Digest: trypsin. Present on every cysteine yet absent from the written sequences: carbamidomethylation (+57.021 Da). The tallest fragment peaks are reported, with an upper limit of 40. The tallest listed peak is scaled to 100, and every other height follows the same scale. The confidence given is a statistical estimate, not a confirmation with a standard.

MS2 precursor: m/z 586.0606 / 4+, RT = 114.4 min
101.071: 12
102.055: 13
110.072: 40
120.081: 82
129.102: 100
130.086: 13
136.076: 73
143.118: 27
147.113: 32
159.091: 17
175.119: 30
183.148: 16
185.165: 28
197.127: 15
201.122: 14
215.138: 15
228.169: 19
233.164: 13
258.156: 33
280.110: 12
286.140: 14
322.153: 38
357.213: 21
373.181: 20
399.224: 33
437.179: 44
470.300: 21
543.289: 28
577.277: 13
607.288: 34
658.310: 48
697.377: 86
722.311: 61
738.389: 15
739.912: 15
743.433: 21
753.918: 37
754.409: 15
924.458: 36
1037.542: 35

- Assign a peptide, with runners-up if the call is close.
  VKEIPQYLHVGEIIDGIDM[Oxidation]R
Estimated probability: 99%

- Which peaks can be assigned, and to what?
  b12++ at 697.377, immonium Y at 136.076, y6 at 722.311, y3 at 437.179, immonium H at 110.072, y2 at 322.153, b13++ at 753.918, y5 at 607.288, y2-CH4SO at 258.156, int VGEI at 399.224, y1 at 175.119, y5-CH4SO at 543.289, b4 at 470.300, b3 at 357.213, y3-CH4SO at 373.181, b2 at 228.169, int PQYLHV at 738.389, int VGE at 286.140, immonium E at 102.055, immonium Q at 101.071

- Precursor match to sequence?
  Using the theoretical m/z of 586.0610, one obtains an error of -0.6 ppm.